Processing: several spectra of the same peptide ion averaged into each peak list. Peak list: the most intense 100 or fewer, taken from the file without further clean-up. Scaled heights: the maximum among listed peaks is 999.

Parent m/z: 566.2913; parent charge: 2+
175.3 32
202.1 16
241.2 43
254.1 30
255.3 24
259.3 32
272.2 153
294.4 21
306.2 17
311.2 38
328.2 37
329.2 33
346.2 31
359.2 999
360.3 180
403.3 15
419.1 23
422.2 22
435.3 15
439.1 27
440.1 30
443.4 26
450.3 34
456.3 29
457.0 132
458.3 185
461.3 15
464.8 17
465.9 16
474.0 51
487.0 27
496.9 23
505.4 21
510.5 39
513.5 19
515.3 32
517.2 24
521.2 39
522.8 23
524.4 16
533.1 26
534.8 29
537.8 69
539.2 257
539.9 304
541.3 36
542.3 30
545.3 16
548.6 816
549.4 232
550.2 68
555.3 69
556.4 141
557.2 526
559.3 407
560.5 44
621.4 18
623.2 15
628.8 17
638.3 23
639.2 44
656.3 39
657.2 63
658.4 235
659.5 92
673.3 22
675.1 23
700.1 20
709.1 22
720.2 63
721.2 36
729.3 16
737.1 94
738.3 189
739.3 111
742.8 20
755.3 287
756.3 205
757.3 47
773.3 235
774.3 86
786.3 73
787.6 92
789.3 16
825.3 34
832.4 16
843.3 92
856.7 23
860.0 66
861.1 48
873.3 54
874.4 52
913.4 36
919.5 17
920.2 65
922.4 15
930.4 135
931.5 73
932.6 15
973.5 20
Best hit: SNGSQVTVSPR
Confidence: confident, 99%
Also possible: n/a
Modified residues: none
Formula: C45H78N16O18
Intensity explained: 46%
Source protein: Outer membrane lipoprotein SlyB (slyB, P0A905)
Protein positions: 145-155
Organism: Escherichia coli
Identified fragments: 272.2 y2, 328.2 b4-H2O, 346.2 b4, 359.2 y3, 360.3 y3 M+1, 458.3 y4, 541.3 y5-H2O, 555.3 b6-H2O, 557.2 precursor-H2O(2+), 559.3 y5, 656.3 b7-H2O, 657.2 b7-NH3, 658.4 y6, 659.5 y6 M+1, 755.3 b8-H2O, 773.3 b8, 774.3 b8 M+1, 843.3 b9-NH3, 930.4 y9, 931.5 y9 M+1

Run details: Sample origin: Escherichia coli. The fragmentation method was CID. Low-resolution MS/MS; allow 0.5 m/z on fragment masses.